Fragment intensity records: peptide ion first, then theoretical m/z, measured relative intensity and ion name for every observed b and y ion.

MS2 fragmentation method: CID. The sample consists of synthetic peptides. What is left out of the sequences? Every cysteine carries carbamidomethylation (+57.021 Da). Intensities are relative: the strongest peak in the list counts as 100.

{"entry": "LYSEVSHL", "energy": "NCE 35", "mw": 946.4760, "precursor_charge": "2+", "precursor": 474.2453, "mz": [228.134, 269.161, 277.155, 356.193, 364.187, 408.698, 417.703, 455.261, 493.229, 584.304, 592.298, 671.336, 679.330, 816.389, 834.399], "abundance": [1, 2, 37, 6, 4, 7, 2, 10, 2, 5, 2, 100, 1, 4, 5], "label": ["y4++", "y2", "b2", "y3", "b3", "b7++", "y7++", "y4", "b4", "y5", "b5", "y6", "b6", "b7", "y7"]}

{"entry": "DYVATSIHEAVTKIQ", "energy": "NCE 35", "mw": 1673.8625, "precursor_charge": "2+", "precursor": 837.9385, "mz": [260.160, 279.098, 378.166, 388.255, 449.203, 463.259, 489.303, 519.801, 550.251, 563.317, 588.372, 613.841, 637.283, 644.314, 649.359, 659.409, 698.893, 708.362, 750.367, 764.904, 780.425, 788.451, 887.426, 925.510, 1016.468, 1038.594, 1087.505, 1125.626, 1186.574, 1226.674, 1287.622, 1297.711, 1415.717, 1528.801], "abundance": [5, 7, 8, 8, 5, 2, 15, 1, 4, 2, 8, 6, 2, 2, 13, 11, 14, 8, 1, 100, 15, 13, 11, 30, 14, 13, 20, 13, 52, 10, 23, 9, 19, 2], "label": ["y2", "b2", "b3", "y3", "b4", "y8++", "y4", "y9++", "b5", "y10++", "y5", "y11++", "b6", "b12++", "y12++", "y6", "y13++", "b13++", "b7", "b14++", "y14++", "y7", "b8", "y8", "b9", "y9", "b10", "y10", "b11", "y11", "b12", "y12", "b13", "b14"]}

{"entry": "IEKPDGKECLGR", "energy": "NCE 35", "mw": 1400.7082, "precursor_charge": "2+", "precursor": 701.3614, "mz": [243.134, 345.224, 371.229, 410.211, 449.237, 468.282, 505.255, 516.251, 529.253, 580.298, 583.309, 585.795, 614.306, 634.298, 640.330, 644.819, 762.393, 768.425, 819.414, 897.468, 934.441, 1031.494, 1159.589, 1227.604], "abundance": [3, 1, 1, 1, 1, 3, 6, 12, 1, 100, 13, 3, 3, 8, 5, 8, 3, 4, 29, 1, 6, 96, 3, 1], "label": ["b2", "y3", "b3", "y7++", "b8++", "b4", "y4", "y9++", "b9++", "y10++", "b5", "b10++", "b11++", "y5", "b6", "y11++", "y6", "b7", "y7", "b8", "y8", "y9", "y10", "b11"]}

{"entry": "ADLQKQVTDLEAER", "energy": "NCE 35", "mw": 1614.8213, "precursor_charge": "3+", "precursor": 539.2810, "mz": [175.119, 187.071, 252.624, 278.658, 300.155, 304.162, 309.166, 342.687, 366.680, 375.199, 392.222, 417.204, 428.214, 442.745, 466.738, 500.259, 504.241, 530.767, 556.309, 594.815, 617.325, 621.322, 656.841, 658.844, 684.367, 715.386, 721.362, 732.352, 772.899, 783.436, 833.400, 884.484, 932.468, 999.511, 1112.595], "abundance": [3, 3, 1, 2, 9, 13, 9, 6, 9, 65, 22, 31, 17, 37, 7, 76, 100, 9, 44, 20, 43, 41, 13, 41, 17, 50, 11, 65, 7, 24, 44, 9, 2, 14, 2], "label": ["y1", "b2", "y4++", "b5++", "b3", "y2", "y5++", "b6++", "y6++", "y3", "b7++", "y7++", "b4", "b8++", "y8++", "b9++", "y4", "y9++", "b5", "y10++", "y5", "b11++", "b12++", "y11++", "b6", "y12++", "b13++", "y6", "y13++", "b7", "y7", "b8", "y8", "b9", "b10"]}

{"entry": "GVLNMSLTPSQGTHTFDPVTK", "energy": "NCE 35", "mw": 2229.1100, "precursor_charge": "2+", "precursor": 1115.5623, "mz": [384.224, 444.282, 515.265, 551.780, 559.309, 602.297, 615.809, 659.325, 706.377, 707.852, 712.354, 715.381, 758.376, 762.877, 807.425, 814.918, 816.428, 836.412, 858.434, 893.925, 913.481, 923.954, 942.451, 944.484, 980.975, 991.986, 1000.513, 1037.517, 1042.510, 1045.531, 1087.052, 1102.553, 1185.593, 1230.611, 1286.641, 1317.643, 1414.696, 1423.700, 1515.744, 1524.748, 1628.828, 1671.816, 1715.860, 1786.843, 1960.943], "abundance": [1, 45, 3, 2, 5, 2, 3, 2, 5, 6, 3, 4, 4, 4, 10, 3, 12, 8, 7, 2, 4, 6, 5, 17, 13, 6, 4, 9, 11, 4, 6, 14, 4, 3, 6, 5, 100, 6, 39, 6, 7, 5, 11, 40, 17], "label": ["b4", "y4", "b5", "y10++", "y5", "b6", "y11++", "y12++", "y6", "y13++", "b14++", "b7", "y14++", "b15++", "y7", "y15++", "b8", "b16++", "y16++", "b17++", "b9", "y17++", "b18++", "y8", "y18++", "b19++", "b10", "y19++", "b20++", "y9", "y20++", "y10", "b12", "y11", "b13", "y12", "y13", "b14", "y14", "b15", "y15", "b16", "y16", "b17", "y18"]}

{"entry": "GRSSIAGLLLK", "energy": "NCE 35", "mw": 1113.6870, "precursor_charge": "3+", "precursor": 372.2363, "mz": [130.602, 147.113, 194.601, 214.130, 243.686, 251.143, 260.197, 272.197, 286.661, 301.162, 307.715, 315.172, 364.257, 388.194, 428.256, 451.289, 484.798, 486.365, 501.278, 529.340, 543.386, 572.315, 614.424, 629.337, 742.421], "abundance": [4, 10, 2, 1, 5, 46, 14, 66, 72, 4, 100, 10, 8, 10, 15, 1, 10, 9, 61, 5, 88, 15, 82, 6, 1], "label": ["y2++", "y1", "b4++", "b2", "y4++", "b5++", "y2", "y5++", "b6++", "b3", "y6++", "b7++", "y7++", "b4", "b9++", "y9++", "b10++", "y4", "b5", "y10++", "y5", "b6", "y6", "b7", "b8"]}

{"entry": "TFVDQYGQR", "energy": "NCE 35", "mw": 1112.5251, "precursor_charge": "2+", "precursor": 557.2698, "mz": [175.119, 249.123, 303.178, 348.192, 360.199, 433.212, 463.219, 506.746, 523.262, 591.277, 651.321, 754.341, 766.348, 811.362, 865.416, 939.421], "abundance": [3, 42, 7, 13, 25, 16, 9, 5, 24, 7, 16, 10, 66, 2, 100, 4], "label": ["y1", "b2", "y2", "b3", "y3", "y7++", "b4", "y8++", "y4", "b5", "y5", "b6", "y6", "b7", "y7", "b8"]}

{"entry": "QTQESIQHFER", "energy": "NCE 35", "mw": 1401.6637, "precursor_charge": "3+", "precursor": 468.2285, "mz": [358.677, 415.219, 451.230, 458.735, 523.257, 587.286, 588.289], "abundance": [13, 40, 40, 100, 80, 20, 13], "label": ["y5++", "y6++", "y3", "y7++", "y8++", "y9++", "y4"]}

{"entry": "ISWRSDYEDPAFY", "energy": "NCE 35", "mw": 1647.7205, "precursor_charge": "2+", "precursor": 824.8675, "mz": [329.150, 387.203, 497.239, 543.304, 576.751, 612.266, 625.278, 630.336, 660.796, 724.810, 734.331, 741.309, 745.363, 768.326, 904.372, 908.426, 1019.399, 1037.469, 1106.431, 1152.496, 1249.548, 1262.532, 1320.585, 1467.654], "abundance": [16, 4, 31, 5, 2, 14, 6, 1, 20, 6, 100, 3, 5, 10, 3, 7, 2, 25, 3, 60, 1, 1, 36, 2], "label": ["y2", "b3", "y4", "b4", "b9++", "y5", "b10++", "b5", "b11++", "y11++", "b12++", "y6", "b6", "y12++", "y7", "b7", "y8", "b8", "y9", "b9", "b10", "y10", "b11", "b12"]}

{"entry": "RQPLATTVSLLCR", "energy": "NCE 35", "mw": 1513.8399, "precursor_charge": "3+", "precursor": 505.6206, "mz": [175.119, 324.679, 335.150, 374.213, 384.722, 434.256, 448.234, 475.260, 477.772, 495.304, 534.314, 561.318, 566.341, 567.321, 590.856, 648.350, 667.389, 670.871, 747.418, 768.436, 867.505, 954.537], "abundance": [4, 5, 18, 7, 6, 25, 100, 4, 29, 2, 8, 11, 3, 2, 29, 43, 2, 14, 5, 6, 2, 1], "label": ["y1", "y5++", "y2", "y6++", "b7++", "b8++", "y3", "y8++", "b9++", "b4", "b10++", "y4", "b5", "y10++", "b11++", "y5", "b6", "b12++", "y6", "b7", "b8", "b9"]}

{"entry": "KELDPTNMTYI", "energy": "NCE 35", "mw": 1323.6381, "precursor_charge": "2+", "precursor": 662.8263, "mz": [295.165, 371.229, 396.213, 465.223, 486.256, 515.747, 527.253, 583.309, 597.279, 641.296, 684.356, 798.399, 839.397, 929.440, 954.424, 1030.487, 1193.551, 1196.550], "abundance": [11, 5, 3, 2, 24, 9, 5, 10, 100, 13, 3, 4, 19, 9, 3, 24, 8, 2], "label": ["y2", "b3", "y3", "b8++", "b4", "b9++", "y4", "b5", "b10++", "y5", "b6", "b7", "y7", "b8", "y8", "b9", "b10", "y10"]}